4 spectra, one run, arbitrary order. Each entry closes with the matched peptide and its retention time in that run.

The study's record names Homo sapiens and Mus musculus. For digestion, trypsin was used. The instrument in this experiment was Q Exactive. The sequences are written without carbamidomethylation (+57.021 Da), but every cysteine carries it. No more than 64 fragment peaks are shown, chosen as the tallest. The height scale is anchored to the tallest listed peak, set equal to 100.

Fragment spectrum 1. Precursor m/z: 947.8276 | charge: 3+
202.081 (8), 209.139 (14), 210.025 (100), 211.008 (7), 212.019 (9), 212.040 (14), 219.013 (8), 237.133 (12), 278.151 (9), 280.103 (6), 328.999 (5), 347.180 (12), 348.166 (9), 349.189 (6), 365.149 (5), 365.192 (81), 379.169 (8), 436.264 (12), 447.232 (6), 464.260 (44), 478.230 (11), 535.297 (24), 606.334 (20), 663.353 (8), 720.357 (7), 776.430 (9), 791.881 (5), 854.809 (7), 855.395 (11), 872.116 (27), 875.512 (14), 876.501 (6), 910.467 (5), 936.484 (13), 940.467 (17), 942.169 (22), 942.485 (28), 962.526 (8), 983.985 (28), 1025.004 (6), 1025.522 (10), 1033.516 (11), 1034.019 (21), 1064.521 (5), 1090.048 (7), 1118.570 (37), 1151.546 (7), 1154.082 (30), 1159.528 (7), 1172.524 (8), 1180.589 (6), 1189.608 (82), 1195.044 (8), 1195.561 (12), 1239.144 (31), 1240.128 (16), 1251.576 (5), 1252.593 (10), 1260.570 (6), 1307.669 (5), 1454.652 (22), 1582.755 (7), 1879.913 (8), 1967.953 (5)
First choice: LNHVAAGLVSPSLKSDTSSKEIEEAMK [0.99]
Peak identities:
202.081 8 ?
209.139 14 int(HV-CO)
210.025 100 ?
211.008 7 ?
212.019 9 ?
212.040 14 ?
219.013 8 ?
237.133 12 int(HV)
278.151 9 y2
280.103 6 ?
328.999 5 ?
347.180 12 b3-H2O
348.166 9 b3-NH3
349.189 6 y3
365.149 5 ?
365.192 81 b3
379.169 8 ?
436.264 12 a4
447.232 6 b4-NH3
464.260 44 b4
478.230 11 y4
535.297 24 b5
606.334 20 b6
663.353 8 b7
720.357 7 y6
776.430 9 b8
791.881 5 y14^2
854.809 7 ?
855.395 11 ?
872.116 27 y25^3
875.512 14 b9
876.501 6 ?
910.467 5 ?
936.484 13 ?
940.467 17 y17^2
942.169 22 ?
942.485 28 ?
962.526 8 b10
983.985 28 y18^2
1025.004 6 y19-NH3^2
1025.522 10 ?
1033.516 11 y19^2
1034.019 21 y19^2 M+1
1064.521 5 y9
1090.048 7 y20^2
1118.570 37 y21^2
1151.546 7 y10
1154.082 30 y22^2
1159.528 7 ?
1172.524 8 ?
1180.589 6 y23-H2O^2
1189.608 82 y23^2
1195.044 8 ?
1195.561 12 ?
1239.144 31 y24^2
1240.128 16 ?
1251.576 5 ?
1252.593 10 y11
1260.570 6 ?
1307.669 5 y25^2
1454.652 22 y13
1582.755 7 y14
1879.913 8 y17
1967.953 5 ?
RT (min): 102.7

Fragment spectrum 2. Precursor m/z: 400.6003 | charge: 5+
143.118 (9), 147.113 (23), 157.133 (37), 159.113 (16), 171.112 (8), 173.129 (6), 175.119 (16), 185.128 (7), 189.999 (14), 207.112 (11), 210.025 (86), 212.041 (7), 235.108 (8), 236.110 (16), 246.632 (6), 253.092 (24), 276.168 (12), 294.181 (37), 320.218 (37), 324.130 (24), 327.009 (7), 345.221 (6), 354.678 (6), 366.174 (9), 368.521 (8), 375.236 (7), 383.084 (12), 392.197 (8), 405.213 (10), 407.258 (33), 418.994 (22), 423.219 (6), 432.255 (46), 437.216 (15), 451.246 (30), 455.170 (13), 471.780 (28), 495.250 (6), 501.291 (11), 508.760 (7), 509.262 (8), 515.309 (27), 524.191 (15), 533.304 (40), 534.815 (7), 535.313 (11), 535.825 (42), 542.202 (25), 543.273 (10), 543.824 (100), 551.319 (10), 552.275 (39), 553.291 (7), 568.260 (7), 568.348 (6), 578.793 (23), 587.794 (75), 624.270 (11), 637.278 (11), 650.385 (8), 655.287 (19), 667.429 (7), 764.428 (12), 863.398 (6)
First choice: ALDHAMSVASDHNVKEFK [0.99]
Peak identities:
143.118 9 ?
147.113 23 y1
157.133 37 a2
159.113 16 ?
171.112 8 ?
173.129 6 ?
175.119 16 ?
185.128 7 b2
189.999 14 ?
207.112 11 ?
210.025 86 ?
212.041 7 ?
235.108 8 ?
236.110 16 ?
246.632 6 ?
253.092 24 ?
276.168 12 y2-H2O
294.181 37 y2
320.218 37 ?
324.130 24 int(DHA)
327.009 7 ?
345.221 6 ?
354.678 6 ?
366.174 9 int(LDH)
368.521 8 y9^3
375.236 7 ?
383.084 12 ?
392.197 8 y10^3
405.213 10 y3-H2O
407.258 33 ?
418.994 22 ?
423.219 6 y3
432.255 46 ?
437.216 15 b4
451.246 30 y7^2
455.170 13 int(DHAM)
471.780 28 ?
495.250 6 ?
501.291 11 ?
508.760 7 y8^2
509.262 8 y8^2 M+1
515.309 27 ?
524.191 15 ?
533.304 40 y4-H2O
534.815 7 ?
535.313 11 ?
535.825 42 ?
542.202 25 ?
543.273 10 y9-H2O^2
543.824 100 ?
551.319 10 y4
552.275 39 y9^2
553.291 7 ?
568.260 7 ?
568.348 6 ?
578.793 23 y10-H2O^2
587.794 75 y10^2
624.270 11 ?
637.278 11 ?
650.385 8 y5
655.287 19 ?
667.429 7 ?
764.428 12 y6
863.398 6 ?
RT (min): 74.7

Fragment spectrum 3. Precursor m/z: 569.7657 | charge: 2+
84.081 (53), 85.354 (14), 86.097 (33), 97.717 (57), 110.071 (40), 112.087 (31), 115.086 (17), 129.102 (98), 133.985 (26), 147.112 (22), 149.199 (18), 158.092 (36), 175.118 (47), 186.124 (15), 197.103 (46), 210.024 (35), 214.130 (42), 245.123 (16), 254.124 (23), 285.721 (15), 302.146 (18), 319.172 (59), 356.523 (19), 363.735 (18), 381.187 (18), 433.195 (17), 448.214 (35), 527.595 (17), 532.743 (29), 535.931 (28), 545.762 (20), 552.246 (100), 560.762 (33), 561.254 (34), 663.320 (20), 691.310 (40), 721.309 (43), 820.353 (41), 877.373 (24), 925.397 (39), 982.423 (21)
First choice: GRGFGSEEGSR [0.99]
Peak identities:
84.081 53 ?
85.354 14 ?
86.097 33 ?
97.717 57 ?
110.071 40 ?
112.087 31 immonium R-NH3
115.086 17 ?
129.102 98 ?
133.985 26 ?
147.112 22 ?
149.199 18 ?
158.092 36 y1-NH3
175.118 47 y1
186.124 15 ?
197.103 46 b2-NH3
210.024 35 ?
214.130 42 b2
245.123 16 y2-NH3
254.124 23 b3-NH3
285.721 15 ?
302.146 18 y3-NH3
319.172 59 y3
356.523 19 ?
363.735 18 ?
381.187 18 ?
433.195 17 ?
448.214 35 y4
527.595 17 ?
532.743 29 y10-NH3^2
535.931 28 ?
545.762 20 ?
552.246 100 ?
560.762 33 parent-H2O^2
561.254 34 parent-NH3^2
663.320 20 a7
691.310 40 b7
721.309 43 y7
820.353 41 b8
877.373 24 b9
925.397 39 y9
982.423 21 ?
RT (min): 30.1

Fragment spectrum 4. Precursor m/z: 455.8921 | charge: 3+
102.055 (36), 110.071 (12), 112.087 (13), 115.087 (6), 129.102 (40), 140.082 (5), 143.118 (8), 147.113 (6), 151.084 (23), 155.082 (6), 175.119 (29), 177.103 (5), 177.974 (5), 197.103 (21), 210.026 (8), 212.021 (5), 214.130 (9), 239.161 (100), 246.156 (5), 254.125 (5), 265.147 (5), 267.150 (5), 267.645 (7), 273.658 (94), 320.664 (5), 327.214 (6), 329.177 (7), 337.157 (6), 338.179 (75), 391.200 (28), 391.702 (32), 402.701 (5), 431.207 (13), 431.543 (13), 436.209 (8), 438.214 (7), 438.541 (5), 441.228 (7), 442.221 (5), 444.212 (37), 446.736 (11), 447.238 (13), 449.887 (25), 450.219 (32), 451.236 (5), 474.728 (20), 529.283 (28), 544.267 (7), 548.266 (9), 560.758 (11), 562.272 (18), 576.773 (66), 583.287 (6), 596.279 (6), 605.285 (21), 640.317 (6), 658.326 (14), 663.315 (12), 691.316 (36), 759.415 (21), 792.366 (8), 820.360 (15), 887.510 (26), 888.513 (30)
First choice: GRGFGSEEGSRAR [0.99]
Peak identities:
102.055 36 immonium E
110.071 12 ?
112.087 13 immonium R-NH3
115.087 6 ?
129.102 40 ?
140.082 5 ?
143.118 8 ?
147.113 6 ?
151.084 23 ?
155.082 6 ?
175.119 29 y1
177.103 5 ?
177.974 5 ?
197.103 21 b2-NH3
210.026 8 ?
212.021 5 ?
214.130 9 b2
239.161 100 ?
246.156 5 y2
254.125 5 b3-NH3
265.147 5 y5-NH3^2
267.150 5 ?
267.645 7 ?
273.658 94 y5^2
320.664 5 ?
327.214 6 ?
329.177 7 y6-H2O^2
337.157 6 b7-H2O^2
338.179 75 y6^2
391.200 28 ?
391.702 32 ?
402.701 5 y7^2
431.207 13 ?
431.543 13 ?
436.209 8 ?
438.214 7 ?
438.541 5 ?
441.228 7 ?
442.221 5 ?
444.212 37 ?
446.736 11 ?
447.238 13 ?
449.887 25 parent-H2O^3
450.219 32 parent-NH3^3
451.236 5 ?
474.728 20 y9^2
529.283 28 y5-NH3
544.267 7 b6-H2O
548.266 9 y10^2
560.758 11 b11^2
562.272 18 b6
576.773 66 y11^2
583.287 6 ?
596.279 6 b12^2
605.285 21 ?
640.317 6 ?
658.326 14 y6-NH3
663.315 12 ?
691.316 36 b7
759.415 21 ?
792.366 8 a8
820.360 15 b8
887.510 26 ?
888.513 30 ?
RT (min): 32.2